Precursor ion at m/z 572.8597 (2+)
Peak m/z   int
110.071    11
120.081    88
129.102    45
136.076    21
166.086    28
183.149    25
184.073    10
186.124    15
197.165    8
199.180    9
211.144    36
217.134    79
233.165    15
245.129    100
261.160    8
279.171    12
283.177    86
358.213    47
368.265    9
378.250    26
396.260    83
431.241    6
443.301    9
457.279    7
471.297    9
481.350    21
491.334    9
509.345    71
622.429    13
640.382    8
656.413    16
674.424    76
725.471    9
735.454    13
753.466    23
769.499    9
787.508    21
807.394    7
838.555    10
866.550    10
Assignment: IPFLPGKILF, probability 0.99
Chemical formula: C60H93N11O11 | Mass error: -0.7 ppm | Precursor neutral mass: 1143.705 Da | Stretches of unproven order: I1-P2, P5-K7
Peak labels: 120.081 imm(F), 166.086 y1, 183.149 a2, 211.144 b2, 261.160 y2-18, 279.171 y2, 283.177 internal PGK, 358.213 b3, 396.260 internal LPGK, 443.301 a4, 471.297 b4, 509.345 internal PGKIL, 640.382 internal PFLPGK, 674.424 y6, 725.471 a7, 735.454 b7-18, 753.466 b7, 787.508 y7, 838.555 a8, 866.550 b8

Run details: This one is from Homo sapiens. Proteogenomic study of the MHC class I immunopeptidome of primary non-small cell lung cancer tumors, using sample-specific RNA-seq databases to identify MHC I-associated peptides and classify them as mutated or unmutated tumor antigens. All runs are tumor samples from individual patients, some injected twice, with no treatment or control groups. No protease was added before measurement. Spectra from orbitrap.